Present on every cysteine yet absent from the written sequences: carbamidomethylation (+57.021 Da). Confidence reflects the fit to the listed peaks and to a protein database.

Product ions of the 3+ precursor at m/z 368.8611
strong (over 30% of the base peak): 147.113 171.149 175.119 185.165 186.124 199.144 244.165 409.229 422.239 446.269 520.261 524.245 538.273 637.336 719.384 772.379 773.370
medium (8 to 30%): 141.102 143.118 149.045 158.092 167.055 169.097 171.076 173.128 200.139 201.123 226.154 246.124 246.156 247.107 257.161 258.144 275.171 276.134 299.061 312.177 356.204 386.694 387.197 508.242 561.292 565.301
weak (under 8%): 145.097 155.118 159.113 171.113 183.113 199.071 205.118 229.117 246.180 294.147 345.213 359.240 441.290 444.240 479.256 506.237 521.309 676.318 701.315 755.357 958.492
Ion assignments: 147.113 is y1 +K, 244.165 is y2 +P, 345.213 is y3 +T, 446.269 is y4 +T, 561.292 is y5 +D, 772.379 is y7 +PN, 386.694 is y7(2+), 479.256 is y9(2+) +GK, 226.154 is y2-H2O, 755.357 is y7-NH3, 158.092 is b3-H2O(2+)
Top candidate: FGKPNDTTPK (near certain, 99%)
Chemical formula: C49H77N13O16; Calculated monoisotopic mass: 1103.5611 Da; Error: +0.3 ppm; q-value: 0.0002; From protein: Putative H/ACA ribonucleoprotein complex subunit 4 (dkc-1, O17919); Position in protein: 389-398; Neutral mass: 1103.561 Da; Residues whose order the peaks leave open: G2-K3, P4-N5

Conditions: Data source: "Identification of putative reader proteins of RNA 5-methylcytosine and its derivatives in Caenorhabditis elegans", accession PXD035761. The biological material was derived from Caenorhabditis elegans. Whole-worm lysate pulldown with biotinylated modified RNA baits; TCEP reduction, iodoacetamide alkylation, Lys-C/trypsin digestion, C18 desalting; nano RP-LC (50 cm EASY-Spray C18, 4 h gradient) on Q Exactive, DDA top-15 HCD; MaxQuant, iBAQ. Proteins were cut into peptides with trypsin. Instrument of acquisition: Q Exactive. Fragment m/z values are singly charged equivalents where a charge could be assigned, and as recorded otherwise.